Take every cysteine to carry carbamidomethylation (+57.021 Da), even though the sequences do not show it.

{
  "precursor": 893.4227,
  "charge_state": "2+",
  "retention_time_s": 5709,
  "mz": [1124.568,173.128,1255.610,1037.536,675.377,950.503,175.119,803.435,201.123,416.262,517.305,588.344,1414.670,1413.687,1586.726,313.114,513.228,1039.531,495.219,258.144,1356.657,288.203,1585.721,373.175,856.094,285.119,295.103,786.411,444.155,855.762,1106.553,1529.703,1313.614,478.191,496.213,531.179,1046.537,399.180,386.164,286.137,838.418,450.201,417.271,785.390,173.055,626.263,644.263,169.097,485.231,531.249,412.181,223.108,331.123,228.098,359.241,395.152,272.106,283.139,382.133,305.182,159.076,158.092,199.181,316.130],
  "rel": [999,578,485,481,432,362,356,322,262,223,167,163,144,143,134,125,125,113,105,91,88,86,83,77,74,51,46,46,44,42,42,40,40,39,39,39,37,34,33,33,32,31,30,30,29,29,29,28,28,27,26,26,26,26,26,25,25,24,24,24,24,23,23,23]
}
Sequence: SLGDGTMSSFQSATGALR
Confidence: 99%
Theoretical neutral mass: 1784.8363 Da
Matched intensity: 80%
Cleavages seen: 16 of 17
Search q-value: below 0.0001
Species: Ruegeria pomeroyi
Order not shown by the fragments: S1-L2
Marked peaks: 175.119 is y1; 288.203 is y2; 359.241 is y3; 416.262 is y4; 517.305 is y5; 588.344 is y6; 675.377 is y7; 803.435 is y8; 950.503 is y9; 1037.536 is y10; 1124.568 is y11; 1255.610 is y12; 1356.657 is y13; 1413.687 is y14; 1585.721 is y16; 201.123 is b2; 258.144 is b3; 373.175 is b4; 158.092 is y1-NH3; 786.411 is y8-NH3; 1106.553 is y11-H2O; 412.181 is b5-H2O; 513.228 is b6-H2O; 173.128 is a2; 159.076 is GT internal; 173.055 is GD internal; 286.137 is LGD internal; 331.123 is GDGT internal; 450.201 is SSFQ internal; 1586.726 is y16+i

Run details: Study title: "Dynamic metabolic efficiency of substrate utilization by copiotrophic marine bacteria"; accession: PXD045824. Species listed for the study: Alteromonas macleodii and Ruegeria pomeroyi DSS-3. Recorded for this sample: strain: DSS-3; material: cells; medium: acetate. The sample was digested using trypsin. Data were collected on Orbitrap Fusion.